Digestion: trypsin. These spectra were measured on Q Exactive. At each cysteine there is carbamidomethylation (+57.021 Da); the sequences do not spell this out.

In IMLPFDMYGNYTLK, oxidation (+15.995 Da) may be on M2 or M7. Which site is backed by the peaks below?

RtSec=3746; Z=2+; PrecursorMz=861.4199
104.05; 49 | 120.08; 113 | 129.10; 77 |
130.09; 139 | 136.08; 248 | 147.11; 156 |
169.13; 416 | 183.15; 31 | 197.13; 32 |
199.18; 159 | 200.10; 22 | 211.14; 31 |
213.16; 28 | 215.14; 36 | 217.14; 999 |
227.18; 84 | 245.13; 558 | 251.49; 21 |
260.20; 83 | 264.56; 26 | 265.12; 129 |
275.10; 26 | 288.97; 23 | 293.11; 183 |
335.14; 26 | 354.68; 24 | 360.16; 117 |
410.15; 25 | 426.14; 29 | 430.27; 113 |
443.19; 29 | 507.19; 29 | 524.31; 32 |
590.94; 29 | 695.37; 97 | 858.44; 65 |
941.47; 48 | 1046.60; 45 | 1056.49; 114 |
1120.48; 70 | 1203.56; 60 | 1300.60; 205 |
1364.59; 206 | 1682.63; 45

Placement on M7 fits b2 at 245.13, y9 at 1120.48 and y11 at 1364.59; placement on M2 does not. The site is M7: IMLPFDM(ox)YGNYTLK.

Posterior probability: 0.99
Peak assignments: 217.14 a2, 245.13 b2, 136.08 Imm-Y, 1364.59 y11, 147.11 y1, 130.09 y1-NH3, 265.12 int(YT), 360.16 int(PFD), 1056.49 y9-CH4SO, 120.08 Imm-F, 695.37 y6, 260.20 y2, 129.10 y1-H2O, 1120.48 y9, 858.44 y7, 104.05 Imm-M, 941.47 y8-CH4SO, 215.14 int(TL), 524.31 y4, 197.13 int(TL-H2O), 183.15 int(LP-CO), 211.14 int(LP), 426.14 int(DM(ox)Y), 507.19 int(PFDM(ox)), 335.14 int(YGN)